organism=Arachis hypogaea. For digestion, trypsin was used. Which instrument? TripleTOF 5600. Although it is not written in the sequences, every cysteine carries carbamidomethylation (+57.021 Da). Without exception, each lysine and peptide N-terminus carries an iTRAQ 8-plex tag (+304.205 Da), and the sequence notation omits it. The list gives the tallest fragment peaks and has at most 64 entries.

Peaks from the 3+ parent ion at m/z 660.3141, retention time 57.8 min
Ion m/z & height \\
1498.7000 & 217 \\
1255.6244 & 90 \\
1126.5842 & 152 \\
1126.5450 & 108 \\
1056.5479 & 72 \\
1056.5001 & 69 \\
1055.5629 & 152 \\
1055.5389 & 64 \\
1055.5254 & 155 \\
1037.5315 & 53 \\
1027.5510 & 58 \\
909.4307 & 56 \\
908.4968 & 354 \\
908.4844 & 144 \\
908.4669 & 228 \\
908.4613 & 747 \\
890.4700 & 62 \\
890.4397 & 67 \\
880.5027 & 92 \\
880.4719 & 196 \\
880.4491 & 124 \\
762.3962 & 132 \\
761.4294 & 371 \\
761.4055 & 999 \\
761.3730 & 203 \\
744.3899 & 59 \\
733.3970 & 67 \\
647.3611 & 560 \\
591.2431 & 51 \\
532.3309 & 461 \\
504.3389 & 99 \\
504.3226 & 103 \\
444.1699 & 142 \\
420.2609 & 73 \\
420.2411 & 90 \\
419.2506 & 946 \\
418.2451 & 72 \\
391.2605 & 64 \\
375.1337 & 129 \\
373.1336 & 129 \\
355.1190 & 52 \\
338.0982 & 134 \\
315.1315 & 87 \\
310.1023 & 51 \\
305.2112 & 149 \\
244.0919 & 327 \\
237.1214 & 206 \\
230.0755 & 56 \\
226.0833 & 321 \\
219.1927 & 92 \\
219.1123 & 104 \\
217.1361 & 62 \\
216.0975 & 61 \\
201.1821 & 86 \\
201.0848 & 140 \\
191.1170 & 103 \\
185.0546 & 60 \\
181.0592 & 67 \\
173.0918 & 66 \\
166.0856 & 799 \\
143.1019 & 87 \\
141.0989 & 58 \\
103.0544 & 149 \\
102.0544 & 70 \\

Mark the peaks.
immonium E	102.0544
y1	166.0856
internal AE-CO	173.0918
internal AE	201.0848
internal EN-CO	216.0975
y2-H2O	219.1123
internal DN	230.0755
y2	237.1214
internal EN	244.0919
tag ion	305.2112
internal ENE	373.1336
internal NEM	375.1337
a1	391.2605
b1	419.2506
internal AENE	444.1699
a2	504.3389
b2	532.3309
b3	647.3611
b4-NH3	744.3899
b4	761.4055
a5	880.4719
b5-H2O	890.4700
b5	908.4844
a6	1027.5510
b6-H2O	1037.5315
b6	1055.5389
b6 isotope	1056.5479
b7	1126.5842
b8	1255.6244
b10	1498.7000

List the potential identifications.
- NIDNFFAENEMLAF (confidence 0.99)